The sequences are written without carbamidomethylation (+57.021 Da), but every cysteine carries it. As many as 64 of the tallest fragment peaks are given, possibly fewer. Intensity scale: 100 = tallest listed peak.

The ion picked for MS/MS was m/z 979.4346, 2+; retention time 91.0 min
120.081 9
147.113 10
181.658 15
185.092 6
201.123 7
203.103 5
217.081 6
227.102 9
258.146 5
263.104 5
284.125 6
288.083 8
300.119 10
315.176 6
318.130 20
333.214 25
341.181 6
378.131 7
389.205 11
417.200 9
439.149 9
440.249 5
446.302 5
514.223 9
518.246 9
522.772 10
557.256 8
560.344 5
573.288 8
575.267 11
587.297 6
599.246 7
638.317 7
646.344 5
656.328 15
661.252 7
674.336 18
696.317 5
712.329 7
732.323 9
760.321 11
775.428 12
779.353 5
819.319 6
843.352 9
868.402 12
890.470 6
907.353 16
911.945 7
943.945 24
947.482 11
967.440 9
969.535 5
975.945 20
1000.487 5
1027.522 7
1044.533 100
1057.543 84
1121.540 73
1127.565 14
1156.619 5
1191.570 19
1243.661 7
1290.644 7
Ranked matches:
#1 GDDFDTSVPGVFVAGDM[+15.9949]GR [60%]
Fragment matches:
120.081  immonium F
288.083  b3
315.176  y3-CH4SO
819.319  b8-H2O
868.402  y8
1057.543  y11-CH4SO
1121.540  y11
Apparently also in the isolation window: TTDVTGVVTLPEGTEM[+15.9949]VM[+15.9949]PGDNTNISVK/3 at m/z 979.81, with y1 147.113, b2 203.103, b3 318.130, y3 333.214, b4 417.200, b5 518.246, y5 560.344, b6 575.267, b7 674.336, y7 775.428, y9 947.482, y10 1044.533, y11 1191.570, y12 1290.644

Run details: This one is from Mycobacterium tuberculosis H37Rv. Proteins were cut into peptides with trypsin. Mass spectrometer: Orbitrap Eclipse.